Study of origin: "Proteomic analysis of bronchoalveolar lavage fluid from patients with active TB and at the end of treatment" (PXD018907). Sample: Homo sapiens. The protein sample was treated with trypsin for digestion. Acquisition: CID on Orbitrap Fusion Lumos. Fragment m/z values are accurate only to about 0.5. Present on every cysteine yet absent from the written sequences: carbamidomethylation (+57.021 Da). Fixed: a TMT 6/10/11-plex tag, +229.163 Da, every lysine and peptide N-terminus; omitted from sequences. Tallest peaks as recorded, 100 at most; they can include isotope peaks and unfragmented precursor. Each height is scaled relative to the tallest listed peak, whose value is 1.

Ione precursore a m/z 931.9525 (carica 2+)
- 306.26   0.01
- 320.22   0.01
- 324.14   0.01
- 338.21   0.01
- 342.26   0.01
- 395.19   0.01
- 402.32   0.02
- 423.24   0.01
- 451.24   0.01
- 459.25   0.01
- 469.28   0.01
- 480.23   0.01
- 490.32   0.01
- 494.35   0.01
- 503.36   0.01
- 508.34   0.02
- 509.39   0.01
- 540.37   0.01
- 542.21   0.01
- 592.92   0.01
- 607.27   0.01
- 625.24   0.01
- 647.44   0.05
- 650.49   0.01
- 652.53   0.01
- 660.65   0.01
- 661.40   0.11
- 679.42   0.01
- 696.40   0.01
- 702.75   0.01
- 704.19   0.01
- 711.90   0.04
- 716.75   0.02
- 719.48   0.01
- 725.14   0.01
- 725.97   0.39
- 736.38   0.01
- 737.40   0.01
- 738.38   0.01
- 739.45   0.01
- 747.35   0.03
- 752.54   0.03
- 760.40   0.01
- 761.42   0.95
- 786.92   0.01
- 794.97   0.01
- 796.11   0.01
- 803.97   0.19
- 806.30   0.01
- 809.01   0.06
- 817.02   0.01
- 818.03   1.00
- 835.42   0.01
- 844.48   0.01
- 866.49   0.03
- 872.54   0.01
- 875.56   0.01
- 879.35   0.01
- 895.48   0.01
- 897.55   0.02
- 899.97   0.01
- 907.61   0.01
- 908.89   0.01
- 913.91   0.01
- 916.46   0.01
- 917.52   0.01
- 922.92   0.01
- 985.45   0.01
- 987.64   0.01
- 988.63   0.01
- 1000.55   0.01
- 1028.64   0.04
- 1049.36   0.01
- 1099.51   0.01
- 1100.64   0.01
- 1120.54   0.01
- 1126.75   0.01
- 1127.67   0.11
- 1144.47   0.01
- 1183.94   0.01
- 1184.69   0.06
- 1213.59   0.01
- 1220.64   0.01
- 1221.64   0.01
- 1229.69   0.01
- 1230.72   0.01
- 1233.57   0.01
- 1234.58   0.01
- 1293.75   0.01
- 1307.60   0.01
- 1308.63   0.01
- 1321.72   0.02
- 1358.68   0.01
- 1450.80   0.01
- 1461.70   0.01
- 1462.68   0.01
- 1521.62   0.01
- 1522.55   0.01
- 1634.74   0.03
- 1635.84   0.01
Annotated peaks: 1028.64: b(7); 1127.67: b(8); 1184.69: b(9); 1321.72: b(10); 725.97: b(11)^2+; 761.42: b(12)^2+; 1634.74: b(13); 818.03: b(13)^2+; 866.49: b(14)^2+; 752.54: b(12)-H2O^2+; 809.01: b(13)-H2O^2+; 661.40: b(10)^2+ or y(6)-H2O; 1635.84: b(13) 13C
Candidates, best first:
#1 GDTFSCMVGHEALPL - 0.99
Mods: only the fixed ones; Molecular formula: C78[13C]4H128N19[15N]O25S2; Theoretical neutral mass: 1861.8905 Da; Error: -0.1 ppm; Share of listed intensity explained: 81%; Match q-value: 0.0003; Protein: Immunoglobulin heavy constant alpha 1 (IGHA1, P01876); Taxon: Homo sapiens; Peptide ends: one end was not made by the enzyme; Order taken from the database: G1-M7